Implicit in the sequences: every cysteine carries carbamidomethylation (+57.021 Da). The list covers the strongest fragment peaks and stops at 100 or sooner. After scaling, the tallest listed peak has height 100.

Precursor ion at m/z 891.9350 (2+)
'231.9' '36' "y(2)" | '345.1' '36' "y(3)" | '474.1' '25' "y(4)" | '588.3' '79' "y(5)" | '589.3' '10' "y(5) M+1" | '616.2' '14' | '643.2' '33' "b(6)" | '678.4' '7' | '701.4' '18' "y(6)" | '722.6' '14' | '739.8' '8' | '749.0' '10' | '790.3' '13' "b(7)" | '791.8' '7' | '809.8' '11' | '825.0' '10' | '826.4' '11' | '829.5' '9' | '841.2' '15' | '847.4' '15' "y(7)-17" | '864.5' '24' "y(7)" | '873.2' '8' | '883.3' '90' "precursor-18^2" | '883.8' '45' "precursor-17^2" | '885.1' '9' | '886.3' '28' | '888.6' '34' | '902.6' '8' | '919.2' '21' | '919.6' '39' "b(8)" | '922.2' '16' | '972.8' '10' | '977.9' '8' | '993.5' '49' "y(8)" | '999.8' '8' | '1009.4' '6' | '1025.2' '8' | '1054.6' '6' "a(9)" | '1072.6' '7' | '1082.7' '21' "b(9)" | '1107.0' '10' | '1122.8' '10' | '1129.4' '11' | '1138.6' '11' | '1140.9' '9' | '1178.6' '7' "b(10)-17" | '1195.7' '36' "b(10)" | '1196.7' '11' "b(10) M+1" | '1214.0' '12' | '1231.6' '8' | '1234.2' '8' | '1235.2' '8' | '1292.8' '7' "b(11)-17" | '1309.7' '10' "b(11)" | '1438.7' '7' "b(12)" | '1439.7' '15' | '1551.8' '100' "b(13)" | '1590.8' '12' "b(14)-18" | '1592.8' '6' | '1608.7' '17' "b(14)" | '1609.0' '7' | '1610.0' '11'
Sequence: TDALELFEYLNELGR
ID confidence: 0.99
Mods: none
Calculated mass: 1781.8836 Da
Intensity explained: 64%
Bonds covered: 9 of 14
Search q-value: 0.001
Order not shown by the fragments: T1-L6

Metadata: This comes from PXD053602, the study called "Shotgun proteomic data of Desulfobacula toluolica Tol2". Sample species: Desulfobacula toluolica Tol2. Cell pellets lysed in urea/thiourea buffer, reduced, alkylated, trypsin digested in solution; 1 µg peptides separated by nanoLC (25 cm C18, 240-min gradient) and analysed on an amaZon speed ETD ion trap, positive mode, top-20 MS/MS. Conditions of this sample: strain: Tol2; material: cells. Digestion enzyme: trypsin. MS instrument: Bruker Daltonics amaZon series. Expect fragment mass errors of up to 0.5 m/z.